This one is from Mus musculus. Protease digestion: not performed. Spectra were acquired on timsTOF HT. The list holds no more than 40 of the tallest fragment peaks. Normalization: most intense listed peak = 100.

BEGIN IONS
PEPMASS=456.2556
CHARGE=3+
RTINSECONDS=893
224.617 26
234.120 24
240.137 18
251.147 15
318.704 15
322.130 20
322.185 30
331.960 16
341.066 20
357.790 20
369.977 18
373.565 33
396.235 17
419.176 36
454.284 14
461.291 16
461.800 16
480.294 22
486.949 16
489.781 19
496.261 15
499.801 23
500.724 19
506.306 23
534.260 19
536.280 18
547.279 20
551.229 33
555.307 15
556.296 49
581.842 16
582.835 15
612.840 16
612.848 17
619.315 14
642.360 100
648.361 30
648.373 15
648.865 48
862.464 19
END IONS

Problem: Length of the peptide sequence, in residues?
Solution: The peptide is 12 residues long.

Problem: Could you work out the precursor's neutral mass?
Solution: Subtract 1.00728 from the m/z and multiply the result by 3: 1365.745 Da.

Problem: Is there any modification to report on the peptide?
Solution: No modifications to list.

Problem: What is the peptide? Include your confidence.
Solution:
- AALHLWKKPSTD: 0.99

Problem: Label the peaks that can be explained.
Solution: 322.130 [y(3)+]; 419.176 [y(4)+]; 547.279 [y(5)+]; 556.296 [y(9)++]; 612.840 [y(10)++]; 648.361 [y(11)++]; 506.306 [b(5)+]; 322.185 [internal-ALH]

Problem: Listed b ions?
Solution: b5.

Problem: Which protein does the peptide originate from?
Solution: Tetratricopeptide repeat protein 39B (Ttc39b, Q8BYY4), residues 606 to 617.

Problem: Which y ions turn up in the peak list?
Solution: y3, y4, y5, y9, y10 and y11.

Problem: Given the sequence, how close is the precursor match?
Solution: The theoretical m/z is 456.2541, which gives an error of +3.3 ppm.